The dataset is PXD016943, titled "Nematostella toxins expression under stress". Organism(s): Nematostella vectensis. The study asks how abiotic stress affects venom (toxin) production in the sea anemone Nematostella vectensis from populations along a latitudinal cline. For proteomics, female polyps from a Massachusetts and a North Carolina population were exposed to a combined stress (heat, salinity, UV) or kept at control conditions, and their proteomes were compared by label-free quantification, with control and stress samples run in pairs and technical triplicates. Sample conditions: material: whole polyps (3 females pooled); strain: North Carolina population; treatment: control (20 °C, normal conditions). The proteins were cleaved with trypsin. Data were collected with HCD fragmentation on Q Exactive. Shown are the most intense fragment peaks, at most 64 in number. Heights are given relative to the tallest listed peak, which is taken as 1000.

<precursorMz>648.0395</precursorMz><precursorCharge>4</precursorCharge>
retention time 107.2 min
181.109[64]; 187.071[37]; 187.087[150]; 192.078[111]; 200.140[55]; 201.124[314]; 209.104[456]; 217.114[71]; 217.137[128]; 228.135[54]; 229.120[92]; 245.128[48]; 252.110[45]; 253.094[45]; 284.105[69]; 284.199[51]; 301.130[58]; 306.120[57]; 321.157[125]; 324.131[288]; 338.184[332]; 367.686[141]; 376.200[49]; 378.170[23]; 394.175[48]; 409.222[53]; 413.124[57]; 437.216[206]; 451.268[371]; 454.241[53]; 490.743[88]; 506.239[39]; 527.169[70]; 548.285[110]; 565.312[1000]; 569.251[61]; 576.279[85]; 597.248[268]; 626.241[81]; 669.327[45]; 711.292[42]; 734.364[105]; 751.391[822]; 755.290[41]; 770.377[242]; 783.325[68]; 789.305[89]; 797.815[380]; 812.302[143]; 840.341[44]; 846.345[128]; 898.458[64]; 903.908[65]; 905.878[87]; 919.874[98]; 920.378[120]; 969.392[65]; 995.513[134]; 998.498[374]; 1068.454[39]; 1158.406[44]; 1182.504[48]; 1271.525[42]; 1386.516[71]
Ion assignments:
* 338.184 = y2 +YR
* 451.268 = y3 +L
* 565.312 = y4 +N
* 751.391 = y5 +W
* 376.200 = y5²⁺
* 898.458 = y6 +F
* 995.513 = y7 +P
* 903.908 = y14²⁺
* 209.104 = b2 +AH
* 324.131 = b3 +D
* 437.216 = b4 +L
* 597.248 = b5 +C[Carbamidomethyl]
* 783.325 = b6 +W
* 840.341 = b7 +G
* 969.392 = b8 +E
* 1068.454 = b9 +V
* 1182.504 = b10 +N
* 797.815 = b13²⁺ +HC[Carbamidomethyl]D
* 846.345 = b14²⁺ +P
* 919.874 = b15²⁺ +F
* 321.157 = y2-NH3
* 548.285 = y4-NH3
* 734.364 = y5-NH3
* 367.686 = y5-NH3²⁺
* 306.120 = b3-H2O
* 789.305 = b13-NH3²⁺
* 181.109 = a2
* 409.222 = a4
* 569.251 = a5
* 187.071 = internal GE
* 200.140 = internal NL-CO
* 201.124 = internal DL-CO
* 228.135 = internal NL
* 229.120 = internal DL
* 245.128 = internal PF
* 252.110 = internal NH
* 253.094 = internal HD
* 301.130 = internal WN
* 413.124 = internal HC[Carbamidomethyl]D
* 527.169 = internal NHC[Carbamidomethyl]D
* 920.378 = b15²⁺ 13C
Candidate: AHDLC[Carbamidomethyl]WGEVNHC[Carbamidomethyl]DPFWNLYR
How sure: confident
Modified residues: carbamidomethylation on C5 and carbamidomethylation on C12
Molecular formula: C116H157N33O32S2
Error: +6.8 ppm
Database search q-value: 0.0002
Protein match: Phospholipase A2-like central domain-containing protein (NEMVEDRAFT_v1g148607, A7T773)
Position in protein: 42-61
Species: Nematostella vectensis
Measured neutral mass: 2588.129 Da
Stretches of unproven order: A1-H2, H11-D13, Y19-R20